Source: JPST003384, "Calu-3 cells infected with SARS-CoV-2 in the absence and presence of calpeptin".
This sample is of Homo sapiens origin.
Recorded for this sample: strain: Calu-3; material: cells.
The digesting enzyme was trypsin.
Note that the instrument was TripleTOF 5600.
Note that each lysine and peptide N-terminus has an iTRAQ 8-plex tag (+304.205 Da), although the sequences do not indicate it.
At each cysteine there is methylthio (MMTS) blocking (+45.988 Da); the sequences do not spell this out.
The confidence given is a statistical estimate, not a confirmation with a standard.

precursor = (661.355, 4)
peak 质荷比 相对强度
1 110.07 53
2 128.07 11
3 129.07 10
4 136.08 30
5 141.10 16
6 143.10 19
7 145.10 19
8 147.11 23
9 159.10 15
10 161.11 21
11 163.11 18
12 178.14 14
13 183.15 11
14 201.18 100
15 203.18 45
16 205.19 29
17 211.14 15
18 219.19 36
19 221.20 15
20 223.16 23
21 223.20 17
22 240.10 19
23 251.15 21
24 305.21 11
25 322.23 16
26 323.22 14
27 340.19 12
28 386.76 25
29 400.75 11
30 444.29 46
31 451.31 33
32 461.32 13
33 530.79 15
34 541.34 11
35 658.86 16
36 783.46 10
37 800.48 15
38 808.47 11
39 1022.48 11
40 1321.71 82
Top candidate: RPLEMEQQQAYRPEMK (fairly high)
Mods: only the fixed ones; Explained intensity: 24%; Cleavages seen: 6 of 15; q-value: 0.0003; Species: Homo sapiens; Observed mass: 2641.391 Da
Peak assignments:
1321.71  precursor++
451.31  y1
136.08  immonium Y
658.86  b8++
530.79  b6++
461.32  b1
808.47  y4
400.75  b4++
541.34  b2-NH3